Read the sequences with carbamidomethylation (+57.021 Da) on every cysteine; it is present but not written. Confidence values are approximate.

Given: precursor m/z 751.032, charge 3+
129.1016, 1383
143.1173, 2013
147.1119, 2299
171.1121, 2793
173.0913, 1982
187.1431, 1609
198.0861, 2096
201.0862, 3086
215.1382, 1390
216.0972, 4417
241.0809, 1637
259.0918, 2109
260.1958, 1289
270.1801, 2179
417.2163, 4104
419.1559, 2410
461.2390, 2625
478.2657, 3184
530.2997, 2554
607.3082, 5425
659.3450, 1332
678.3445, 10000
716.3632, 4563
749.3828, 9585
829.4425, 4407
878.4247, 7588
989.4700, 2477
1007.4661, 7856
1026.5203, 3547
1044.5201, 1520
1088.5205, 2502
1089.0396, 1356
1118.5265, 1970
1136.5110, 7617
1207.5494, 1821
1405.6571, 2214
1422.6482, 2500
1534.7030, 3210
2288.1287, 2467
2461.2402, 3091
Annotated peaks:
mz,ion
147.1119,y1
260.1958,y2
478.2657,y3
607.3082,y4
678.3445,y5
749.3828,y6
878.4247,y7
1007.4661,y8
1136.5110,y9
1207.5494,y10
1422.6482,y13
171.1121,b2
270.1801,b3
417.2163,b4
530.2997,b5
716.3632,b7
829.4425,b8
129.1016,y1-H2O
461.2390,y3-NH3
1026.5203,b11-H2O
143.1173,a2
173.0913,TA internal
198.0861,GGT-H2O internal
201.0862,AE internal
216.0972,GGT internal
241.0809,EE-H2O internal
259.0918,EE internal
419.1559,AEW[Dioxidation] internal
Best hit: AVVM[Oxidation]IGEIGGTAEEEAAEW[Dioxidation]IK
Confidence: 90%
Modified residues: oxidation on M4 and dioxidation on W19
Intensity explained: 81%
Backbone bonds with an ion: 16 of 20
Source protein: Succinate--CoA ligase [ADP-forming] subunit alpha (sucD, P66866)
Location: 203-223
Organism: Staphylococcus aureus
Stretches of unproven order: A1-V2, G6-E7, G9-T11

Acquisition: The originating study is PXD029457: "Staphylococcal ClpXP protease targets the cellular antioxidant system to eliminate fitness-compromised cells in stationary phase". The sample was sourced from Staphylococcus aureus. The peptides come from proteins digested with trypsin. Instrument: Orbitrap Fusion Lumos.